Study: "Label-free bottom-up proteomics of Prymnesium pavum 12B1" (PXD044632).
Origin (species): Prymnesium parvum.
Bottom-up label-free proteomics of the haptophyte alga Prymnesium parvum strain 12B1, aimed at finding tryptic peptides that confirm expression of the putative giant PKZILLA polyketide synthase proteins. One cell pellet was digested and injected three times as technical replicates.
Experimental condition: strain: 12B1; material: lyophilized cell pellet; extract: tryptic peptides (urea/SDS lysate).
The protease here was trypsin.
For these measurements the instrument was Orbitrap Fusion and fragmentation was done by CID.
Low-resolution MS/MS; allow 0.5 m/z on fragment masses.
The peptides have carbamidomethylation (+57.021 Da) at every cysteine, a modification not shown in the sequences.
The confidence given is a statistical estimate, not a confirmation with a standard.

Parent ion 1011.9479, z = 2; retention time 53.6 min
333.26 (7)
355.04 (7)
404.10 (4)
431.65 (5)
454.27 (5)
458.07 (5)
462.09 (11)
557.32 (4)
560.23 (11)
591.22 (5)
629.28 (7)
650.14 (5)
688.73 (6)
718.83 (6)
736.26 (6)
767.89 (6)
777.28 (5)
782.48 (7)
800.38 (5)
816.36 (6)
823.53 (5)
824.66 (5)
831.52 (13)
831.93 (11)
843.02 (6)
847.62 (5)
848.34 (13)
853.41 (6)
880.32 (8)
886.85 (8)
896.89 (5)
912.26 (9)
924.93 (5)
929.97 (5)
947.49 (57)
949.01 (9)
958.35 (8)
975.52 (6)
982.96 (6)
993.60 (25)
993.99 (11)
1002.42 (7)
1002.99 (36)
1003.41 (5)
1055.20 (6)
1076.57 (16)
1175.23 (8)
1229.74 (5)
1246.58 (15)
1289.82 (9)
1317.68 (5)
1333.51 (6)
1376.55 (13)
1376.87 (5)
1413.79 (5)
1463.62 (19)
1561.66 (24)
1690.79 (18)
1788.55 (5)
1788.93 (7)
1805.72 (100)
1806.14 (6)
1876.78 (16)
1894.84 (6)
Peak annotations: 333.26: y3, 462.09: y4, 560.23: b6, 591.22: y5, 629.28: b7-H2O, 688.73: y12++, 767.89: y14++, 777.28: y6, 848.34: y7, 853.41: y16++, 896.89: y17++, 947.49: b10, 1002.99: prec-H2O++, 1076.57: y9, 1246.58: b13, 1376.55: y12, 1463.62: y13, 1561.66: b15, 1690.79: b16, 1805.72: b17, 1876.78: b18
Top candidate: VMSGNASSGRPMAWEEDAK
Conf.: 0.99
Mass error: -6.1 ppm; Taxon: Prymnesium parvum; Order taken from the database: V1-M2, G4-N5, S8-R10, P11-M12